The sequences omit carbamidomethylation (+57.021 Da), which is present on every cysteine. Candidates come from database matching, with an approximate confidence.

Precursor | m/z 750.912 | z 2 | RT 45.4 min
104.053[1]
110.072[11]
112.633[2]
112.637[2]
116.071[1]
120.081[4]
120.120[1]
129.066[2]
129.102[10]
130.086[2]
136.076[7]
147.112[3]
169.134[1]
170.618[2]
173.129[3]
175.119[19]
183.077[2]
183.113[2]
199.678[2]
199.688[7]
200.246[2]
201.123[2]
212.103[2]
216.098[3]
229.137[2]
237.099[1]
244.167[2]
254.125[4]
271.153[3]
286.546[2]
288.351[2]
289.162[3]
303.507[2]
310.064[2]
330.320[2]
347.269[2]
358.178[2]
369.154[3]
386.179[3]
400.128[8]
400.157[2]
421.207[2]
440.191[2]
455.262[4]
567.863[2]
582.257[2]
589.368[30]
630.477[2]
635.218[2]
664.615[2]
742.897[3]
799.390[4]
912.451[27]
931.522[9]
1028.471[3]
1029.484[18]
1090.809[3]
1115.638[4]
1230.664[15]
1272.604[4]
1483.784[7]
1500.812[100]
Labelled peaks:
- y1, 175.119
- b2-NH3, 254.125
- b2, 271.153
- a3, 358.178
- b3-NH3, 369.154
- b3, 386.179
- b4-NH3, 440.191
- y5, 589.368
- b8, 912.451
- y8, 931.522
- y10, 1115.638
- y11, 1230.664
- precursor, 1500.812
Top candidate: NRDAINLDTLTVR [good]
Formula: C62H109N21O22
Theoretical neutral mass: 1499.8056 Da
Share of listed intensity explained: 58%
Bond coverage: 5 of 12
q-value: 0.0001
From protein: Small nuclear ribonucleoprotein Sm D1 (c6749_g1_i1, A0A146MGC1)
Organism: Schistosoma mansoni
Measured neutral mass: 1499.809 Da

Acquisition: Source species: Schistosoma mansoni. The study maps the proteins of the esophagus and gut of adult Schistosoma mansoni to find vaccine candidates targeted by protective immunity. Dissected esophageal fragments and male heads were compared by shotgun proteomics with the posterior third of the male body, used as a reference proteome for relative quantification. Conditions of this sample: material: esophageal fragment; time: adult, 45 days after mouse infection. Digested with trypsin.